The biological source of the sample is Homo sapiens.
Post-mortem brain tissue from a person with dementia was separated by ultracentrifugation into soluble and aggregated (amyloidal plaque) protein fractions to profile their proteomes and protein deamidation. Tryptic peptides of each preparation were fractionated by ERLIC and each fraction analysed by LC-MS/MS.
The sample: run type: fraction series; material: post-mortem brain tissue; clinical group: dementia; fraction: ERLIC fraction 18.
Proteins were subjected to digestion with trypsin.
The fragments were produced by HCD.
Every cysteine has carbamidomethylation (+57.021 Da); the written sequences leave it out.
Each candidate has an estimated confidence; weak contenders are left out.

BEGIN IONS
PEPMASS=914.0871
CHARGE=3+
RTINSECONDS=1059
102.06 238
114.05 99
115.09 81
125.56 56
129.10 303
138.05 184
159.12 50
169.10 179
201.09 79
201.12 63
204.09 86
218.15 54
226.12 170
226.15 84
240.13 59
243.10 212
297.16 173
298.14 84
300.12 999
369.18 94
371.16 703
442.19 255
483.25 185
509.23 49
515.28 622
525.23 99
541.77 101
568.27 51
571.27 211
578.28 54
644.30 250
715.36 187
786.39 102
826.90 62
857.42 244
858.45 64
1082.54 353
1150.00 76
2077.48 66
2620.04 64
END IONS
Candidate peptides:
1. [Acetyl]-AEGAATEEEGTPKESEPQAAAEPAEAK (0.90)
Mods: acetylation on the N-terminus; Mass error: +1.3 ppm; Cleavages seen: 12 of 26; Protein match: Brain acid soluble protein 1 (BASP1, P80723); Protein's organism: Homo sapiens; Measured neutral mass: 2739.239 Da; Order not fixed by the main ion series: T6-T11, P12-E16, P17-Q18, A21-E22, P23-E25, A26-K27
Peak assignments:
imm E 102.06
b1 114.05
y1-18 129.10
internal-PA 169.10
internal-AE 201.09
y2-17 201.12
y2 218.15
internal-PQ 226.12
internal-PK 226.15
b2 243.10
internal-PQA 297.16
internal-AEP 298.14
b3 300.12
internal-AAEP 369.18
b4 371.16
b5 442.19
y5 515.28
b6-18 525.23
y11^2+ 541.77
internal-PQAAAE 568.27
internal-PKESE 571.27
y7 715.36
y8 786.39
y16^2+ 826.90
y9 857.42
y11 1082.54